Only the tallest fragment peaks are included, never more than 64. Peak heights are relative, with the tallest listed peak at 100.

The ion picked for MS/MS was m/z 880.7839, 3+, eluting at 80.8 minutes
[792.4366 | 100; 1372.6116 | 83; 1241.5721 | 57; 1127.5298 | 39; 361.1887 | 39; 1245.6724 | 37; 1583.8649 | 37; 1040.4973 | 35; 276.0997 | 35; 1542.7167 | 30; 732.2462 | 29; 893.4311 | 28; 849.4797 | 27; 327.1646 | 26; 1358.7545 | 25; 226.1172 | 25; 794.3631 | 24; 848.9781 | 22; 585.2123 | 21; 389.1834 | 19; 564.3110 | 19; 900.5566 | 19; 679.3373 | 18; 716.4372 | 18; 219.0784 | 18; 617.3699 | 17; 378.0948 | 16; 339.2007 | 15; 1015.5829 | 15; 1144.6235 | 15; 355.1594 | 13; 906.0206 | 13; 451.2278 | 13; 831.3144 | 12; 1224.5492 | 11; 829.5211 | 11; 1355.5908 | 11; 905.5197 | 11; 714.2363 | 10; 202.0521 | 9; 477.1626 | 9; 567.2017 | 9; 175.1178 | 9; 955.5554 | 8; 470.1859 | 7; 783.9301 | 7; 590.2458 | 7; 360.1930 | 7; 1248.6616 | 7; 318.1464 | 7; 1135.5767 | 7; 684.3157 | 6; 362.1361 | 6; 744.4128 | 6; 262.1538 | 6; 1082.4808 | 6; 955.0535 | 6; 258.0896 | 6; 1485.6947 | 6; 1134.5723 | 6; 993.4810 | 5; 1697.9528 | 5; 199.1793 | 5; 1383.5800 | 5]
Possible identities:
- [Gln->pyro-Glu]-QSGVDDM[Oxidation]VLLPQITEDAIVSNLRK | 0.99
Modifications: cyclisation to pyroglutamate on the N-terminus and oxidation on M7
Chemical formula: C113H190N30O40S
Precursor error: -6.7 ppm
From protein: Myosin IF (Myo1f, Q8CG29)
Taxon: Mus musculus
Neutral mass: 2639.330 Da
Residues whose order the peaks leave open: Q1-V4, P11-Q12, S20-K24
Assigned peaks:
[792.4366 | 100 = y14(2+); 1372.6116 | 83 = ?; 1241.5721 | 57 = ?; 1127.5298 | 39 = ?; 361.1887 | 39 = ?; 1245.6724 | 37 = y11; 1583.8649 | 37 = y14; 1040.4973 | 35 = ?; 276.0997 | 35 = ?; 1542.7167 | 30 = ?; 732.2462 | 29 = b7; 893.4311 | 28 = ?; 849.4797 | 27 = y15(2+) iso1; 327.1646 | 26 = a4; 1358.7545 | 25 = y12; 226.1172 | 25 = ?; 794.3631 | 24 = ?; 848.9781 | 22 = y15(2+); 585.2123 | 21 = b6; 389.1834 | 19 = ?; 564.3110 | 19 = ?; 900.5566 | 19 = y8; 679.3373 | 18 = ?; 716.4372 | 18 = y6; 219.0784 | 18 = ?; 617.3699 | 17 = y5; 378.0948 | 16 = internal-DDM[Oxidation]; 339.2007 | 15 = internal-LPQ; 1015.5829 | 15 = y9; 1144.6235 | 15 = y10; 355.1594 | 13 = b4; 906.0206 | 13 = y16(2+) iso1; 451.2278 | 13 = ?; 831.3144 | 12 = b8; 1224.5492 | 11 = ?; 829.5211 | 11 = y7; 1355.5908 | 11 = ?; 905.5197 | 11 = y16(2+); 714.2363 | 10 = b7-18; 202.0521 | 9 = ?; 477.1626 | 9 = internal-VDDM[Oxidation]; 567.2017 | 9 = b6-18; 175.1178 | 9 = ?; 955.5554 | 8 = y17(2+) iso1; 470.1859 | 7 = b5; 783.9301 | 7 = y14-17(2+); 590.2458 | 7 = ?; 360.1930 | 7 = internal-M[Oxidation]VL; 1248.6616 | 7 = ?; 318.1464 | 7 = ?; 1135.5767 | 7 = ?; 684.3157 | 6 = internal-PQITED; 362.1361 | 6 = internal-DM[Oxidation]V; 744.4128 | 6 = ?; 262.1538 | 6 = ?; 1082.4808 | 6 = ?; 955.0535 | 6 = y17(2+); 258.0896 | 6 = ?; 1485.6947 | 6 = ?; 1134.5723 | 6 = ?; 993.4810 | 5 = b10-64; 1697.9528 | 5 = ?; 199.1793 | 5 = ?; 1383.5800 | 5 = ?]

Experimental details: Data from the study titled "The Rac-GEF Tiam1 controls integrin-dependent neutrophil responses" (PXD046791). Sampled organism(s): Mus musculus. Experimental condition: material: neutrophils; treatment: fMLP; bait GST-Rac1-G15A; extract: GST-Rac1-G15A pull-down, high-pH reversed-phase fractions. Peptides were produced with trypsin as the protease. Setup: Orbitrap Fusion Lumos, HCD.